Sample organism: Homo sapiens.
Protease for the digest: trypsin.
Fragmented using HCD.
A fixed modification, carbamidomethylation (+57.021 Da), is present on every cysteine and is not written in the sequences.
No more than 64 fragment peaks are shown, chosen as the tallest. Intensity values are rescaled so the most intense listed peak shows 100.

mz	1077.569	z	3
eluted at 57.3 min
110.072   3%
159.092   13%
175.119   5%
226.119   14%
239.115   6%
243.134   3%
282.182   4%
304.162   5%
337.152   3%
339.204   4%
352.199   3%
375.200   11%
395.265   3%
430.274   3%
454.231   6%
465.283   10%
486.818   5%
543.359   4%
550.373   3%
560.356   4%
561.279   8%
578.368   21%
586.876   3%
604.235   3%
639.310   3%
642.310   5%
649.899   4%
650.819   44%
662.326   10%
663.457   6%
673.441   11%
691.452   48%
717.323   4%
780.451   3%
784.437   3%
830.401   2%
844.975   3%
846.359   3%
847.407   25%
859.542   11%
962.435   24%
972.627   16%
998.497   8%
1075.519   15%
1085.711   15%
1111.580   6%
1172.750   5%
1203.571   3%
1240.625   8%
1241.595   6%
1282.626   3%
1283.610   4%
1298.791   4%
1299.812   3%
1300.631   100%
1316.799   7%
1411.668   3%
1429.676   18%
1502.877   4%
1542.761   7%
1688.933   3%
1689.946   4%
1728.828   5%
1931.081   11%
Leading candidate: HTLLLLPALLSSGWGELEPQIDGQTWAER - 0.99
Chemical formula: C147H228N38O44
Matched intensity: 92%
Source protein: Transmembrane protein 25 (TMEM25, Q86YD3)
Protein's organism: Homo sapiens
Precursor neutral mass: 3229.685 Da
Residues the ladder does not order: H1-T2, P7-A8, S12-G13, G23-Q24
Annotation: 1300.631 -> y11; 691.452 -> b6; 650.819 -> y11++; 847.407 -> y7; 962.435 -> y8; 578.368 -> b5; 1429.676 -> y12; 972.627 -> b9; 1085.711 -> b10; 1075.519 -> y9; 226.119 -> internal PQ; 159.092 -> imm W; 859.542 -> b8; 375.200 -> y3; 673.441 -> b6-H2O; 1931.081 -> b18; 662.326 -> y5; 465.283 -> b4; 561.279 -> y4; 1542.761 -> y13; 1316.799 -> b13; 663.457 -> a6; 454.231 -> internal PQID; 239.115 -> b2; 175.119 -> y1; 1728.828 -> y15; 1172.750 -> b11; 304.162 -> y2; 642.310 -> y11-NH3++; 486.818 -> b9++; 543.359 -> b10++; 560.356 -> b5-H2O; 1502.877 -> b14; 339.204 -> internal PQI; 1283.610 -> y11-NH3; 1298.791 -> b13-H2O; 1689.946 -> b16 M+1; 282.182 -> internal LPA; 649.899 -> b13-H2O++; 243.134 -> internal EL; 352.199 -> b3; 550.373 -> a5; 780.451 -> b15++; 1688.933 -> b16; 1282.626 -> y11-H2O; 1203.571 -> y10; 1411.668 -> y12-H2O; 110.072 -> imm H; 395.265 -> internal LLPA; 430.274 -> b8++; 844.975 -> b16++; 586.876 -> b11++; 639.310 -> internal PQIDGQ